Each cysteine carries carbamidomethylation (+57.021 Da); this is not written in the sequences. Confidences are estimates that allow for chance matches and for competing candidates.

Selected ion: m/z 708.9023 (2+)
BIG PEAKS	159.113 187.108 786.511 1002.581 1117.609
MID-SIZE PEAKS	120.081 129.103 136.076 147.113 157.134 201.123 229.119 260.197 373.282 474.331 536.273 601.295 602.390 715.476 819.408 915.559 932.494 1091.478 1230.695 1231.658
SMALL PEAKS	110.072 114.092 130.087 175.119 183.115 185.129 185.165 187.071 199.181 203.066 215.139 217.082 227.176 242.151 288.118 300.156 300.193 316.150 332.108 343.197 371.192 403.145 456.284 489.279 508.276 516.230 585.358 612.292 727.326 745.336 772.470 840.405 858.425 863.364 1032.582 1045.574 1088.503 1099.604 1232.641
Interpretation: SVIDSEALQTLIK
How sure: high, 99%
Molecular formula: C62H109N15O22; Calculated mass: 1415.7872 Da; Error: +2.0 ppm; Matched intensity: 76%; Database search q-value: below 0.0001; Protein: Peptide hydrolase (BJF96_g6525, A0A2J8EW69); Taxon: Verticillium dahliae; Measured neutral mass: 1415.790 Da
Labelled peaks: 129.103 -> y1-H2O | 130.087 -> y1-NH3 | 147.113 -> y1 | 157.134 -> int AL-CO | 159.113 -> a2 | 185.129 -> int AL | 187.108 -> b2 | 199.181 -> int LI-CO | 201.123 -> int ID-CO | 203.066 -> int DS | 215.139 -> int TL | 217.082 -> int SE | 227.176 -> int LI | 229.119 -> int ID | 242.151 -> int LQ | 260.197 -> y2 | 288.118 -> int SEA | 300.193 -> b3 | 316.150 -> int IDS | 332.108 -> int DSE | 343.197 -> int LQT | 373.282 -> y3 | 403.145 -> int DSEA | 456.284 -> int LQTL | 474.331 -> y4 | 585.358 -> y5-NH3 | 602.390 -> y5 | 715.476 -> y6 | 786.511 -> y7 | 915.559 -> y8 | 1002.581 -> y9 | 1099.604 -> y10-H2O | 1117.609 -> y10 | 1230.695 -> y11

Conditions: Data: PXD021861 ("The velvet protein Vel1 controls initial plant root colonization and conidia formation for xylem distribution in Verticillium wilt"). Sample origin: Verticillium dahliae JR2. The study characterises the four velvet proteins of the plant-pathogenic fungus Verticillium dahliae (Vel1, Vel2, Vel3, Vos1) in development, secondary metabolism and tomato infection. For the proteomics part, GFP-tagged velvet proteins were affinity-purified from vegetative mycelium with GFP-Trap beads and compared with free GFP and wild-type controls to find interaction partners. Recorded for this sample: strain: JR2; material: mycelium; medium: potato dextrose medium; time: 72 h growth; extract: GFP-Trap affinity pull-down. Digestion: trypsin. Measured on Q Exactive HF. Processing: isotope clusters collapsed and converted to charge 1; other peaks left as measured.